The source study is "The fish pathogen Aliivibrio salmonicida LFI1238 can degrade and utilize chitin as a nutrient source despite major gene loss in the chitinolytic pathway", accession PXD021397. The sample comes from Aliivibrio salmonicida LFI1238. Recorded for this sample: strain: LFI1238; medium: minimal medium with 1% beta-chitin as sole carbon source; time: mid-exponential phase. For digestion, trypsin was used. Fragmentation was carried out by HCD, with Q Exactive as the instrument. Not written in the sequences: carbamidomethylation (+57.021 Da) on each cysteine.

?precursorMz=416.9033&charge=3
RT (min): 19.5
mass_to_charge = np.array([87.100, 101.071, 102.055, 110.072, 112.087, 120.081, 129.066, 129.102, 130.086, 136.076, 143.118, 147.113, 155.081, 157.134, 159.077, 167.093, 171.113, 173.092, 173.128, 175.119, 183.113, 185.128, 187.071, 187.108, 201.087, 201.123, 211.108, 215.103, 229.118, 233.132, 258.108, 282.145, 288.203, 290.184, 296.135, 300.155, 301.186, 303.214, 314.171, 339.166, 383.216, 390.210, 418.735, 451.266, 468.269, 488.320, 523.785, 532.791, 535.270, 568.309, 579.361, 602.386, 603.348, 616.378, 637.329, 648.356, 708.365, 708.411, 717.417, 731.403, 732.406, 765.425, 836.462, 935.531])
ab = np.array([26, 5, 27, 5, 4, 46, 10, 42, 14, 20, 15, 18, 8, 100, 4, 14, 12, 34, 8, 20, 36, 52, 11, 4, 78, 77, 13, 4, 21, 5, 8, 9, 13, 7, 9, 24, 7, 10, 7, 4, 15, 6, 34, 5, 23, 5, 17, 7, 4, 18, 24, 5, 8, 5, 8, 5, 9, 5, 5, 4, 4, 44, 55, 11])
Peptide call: LAEVAGEYLRK
Match confidence: 0.99
Mods: none
Elemental formula: C56H93N15O17
Precursor error: +0.5 ppm
Share of listed intensity explained: 76%
Bond coverage: 9 of 10
Species: Aliivibrio salmonicida
Residues whose order the peaks leave open: Y8-L9
Fragment matches:
ion	m/z
a2+	157.134
int AE	201.087
int EV-CO	201.123
y7+	836.462
b2+	185.128
y6+	765.425
y1-H2O+	129.102
int AE-CO	173.092
y7++	418.735
Imm-E	102.055
y4+	579.361
int AEV	300.155
y8++	468.269
int EV	229.118
Imm-Y	136.076
y1+	147.113
y10++	568.309
y9-H2O++	523.785
y6++	383.216
int VA-CO	143.118
y1-NH3+	130.086
int EV-H2O	211.108
int VA	171.113
int GE	187.071
y8+	935.531
y2+	303.214
int AG	129.066
int AEV-H2O	282.145
int AGE	258.108
b3+	314.171
y9++	532.791
y4++	290.184
int AG-CO	101.071
y5+	708.411
Imm-R-NH3	112.087
int GE-CO	159.077